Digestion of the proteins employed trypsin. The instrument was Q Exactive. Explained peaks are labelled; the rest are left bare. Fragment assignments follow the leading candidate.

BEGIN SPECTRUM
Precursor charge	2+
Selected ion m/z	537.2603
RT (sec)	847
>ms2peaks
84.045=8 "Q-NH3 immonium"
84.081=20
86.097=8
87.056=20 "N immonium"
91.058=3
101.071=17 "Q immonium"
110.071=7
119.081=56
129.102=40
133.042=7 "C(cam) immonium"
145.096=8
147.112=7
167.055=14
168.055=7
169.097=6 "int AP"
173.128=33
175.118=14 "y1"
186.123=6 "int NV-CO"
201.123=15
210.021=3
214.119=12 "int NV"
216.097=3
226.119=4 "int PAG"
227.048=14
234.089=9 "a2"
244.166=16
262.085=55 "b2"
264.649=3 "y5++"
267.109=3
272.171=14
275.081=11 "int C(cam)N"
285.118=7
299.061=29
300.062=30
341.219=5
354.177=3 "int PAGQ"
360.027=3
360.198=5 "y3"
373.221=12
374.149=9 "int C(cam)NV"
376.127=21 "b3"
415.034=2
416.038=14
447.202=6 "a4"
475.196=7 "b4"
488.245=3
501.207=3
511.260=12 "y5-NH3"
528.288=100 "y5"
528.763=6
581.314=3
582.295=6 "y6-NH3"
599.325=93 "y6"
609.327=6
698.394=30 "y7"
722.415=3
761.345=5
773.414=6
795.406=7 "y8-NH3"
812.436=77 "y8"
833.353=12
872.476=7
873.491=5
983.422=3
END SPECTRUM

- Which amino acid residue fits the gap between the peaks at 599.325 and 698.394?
  The gap amounts to 99.069; the matching residue is valine (V) at residue mass 99.068.

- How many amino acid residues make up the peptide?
  Length: 10 residues.

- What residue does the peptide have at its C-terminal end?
  The residue is arginine (R).

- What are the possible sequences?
  TC(cam)NVAPAGQR
Estimated confidence: very high, 99%

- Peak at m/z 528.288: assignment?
  The peak at m/z 528.288 is y5: the last 5 residues (PAGQR), charge 1+.